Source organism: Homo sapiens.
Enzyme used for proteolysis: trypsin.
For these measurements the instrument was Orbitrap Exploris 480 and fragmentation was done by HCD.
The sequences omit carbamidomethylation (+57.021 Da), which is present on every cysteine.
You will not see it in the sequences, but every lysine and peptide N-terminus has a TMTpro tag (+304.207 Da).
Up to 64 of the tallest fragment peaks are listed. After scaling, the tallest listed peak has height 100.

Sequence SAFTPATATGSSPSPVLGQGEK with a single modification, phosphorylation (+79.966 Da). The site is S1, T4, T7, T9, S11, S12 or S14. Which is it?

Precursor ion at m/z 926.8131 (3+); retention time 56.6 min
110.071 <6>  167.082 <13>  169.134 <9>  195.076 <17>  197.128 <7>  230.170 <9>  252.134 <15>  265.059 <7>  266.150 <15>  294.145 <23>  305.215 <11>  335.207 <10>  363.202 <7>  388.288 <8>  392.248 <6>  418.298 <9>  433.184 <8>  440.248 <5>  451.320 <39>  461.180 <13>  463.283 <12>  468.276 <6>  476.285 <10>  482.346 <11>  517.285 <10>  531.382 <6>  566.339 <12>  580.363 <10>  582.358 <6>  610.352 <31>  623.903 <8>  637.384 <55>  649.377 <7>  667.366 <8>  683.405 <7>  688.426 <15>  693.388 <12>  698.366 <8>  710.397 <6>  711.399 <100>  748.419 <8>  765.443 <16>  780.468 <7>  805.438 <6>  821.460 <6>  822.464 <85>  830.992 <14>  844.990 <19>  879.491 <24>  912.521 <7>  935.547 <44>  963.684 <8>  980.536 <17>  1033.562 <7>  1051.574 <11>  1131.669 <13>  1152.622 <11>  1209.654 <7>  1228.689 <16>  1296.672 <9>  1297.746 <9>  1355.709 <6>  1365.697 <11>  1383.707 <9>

For y10^2+ at 698.366 and b12 at 1383.707, S14 gives a match and placement on S12 gives none. S14, not S11, is consistent with y10^2+ at 698.366, b11 at 1296.672 and b12 at 1383.707. A modification at S14 accounts for b9 at 1152.622, b11 at 1296.672 and b12 at 1383.707, whereas one at T9 does not. The modification is placed on S14, which gives SAFTPATATGSSPS[+79.9663]PVLGQGEK.

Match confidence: 98%
Explained peaks:
  711.399 b4
  822.464 y5
  637.384 y3
  935.547 y6
  451.320 y1
  610.352 b3
  879.491 b6
  980.536 b7
  765.443 y4
  461.180 int(PS[+79.9663]PV)
  1131.669 y8
  566.339 y8^2+
  693.388 b4-H2O
  463.283 b2
  1051.574 b8
  305.215 intact tag
  1365.697 b12-H2O
  1152.622 b9
  580.363 y2
  1296.672 b11
  1383.707 b12
  169.134 int(PV-CO)
  1297.746 y10-H3PO4
  698.366 y10^2+
  748.419 y4-NH3
  649.377 y10-H3PO4^2+
  1209.654 b10
  265.059 int(PS[+79.9663])
  197.128 int(PV)
  683.405 a4
  1033.562 b8-H2O
  392.248 b1
  582.358 a3
  805.438 y5-NH3
  1355.709 a12
  468.276 y6^2+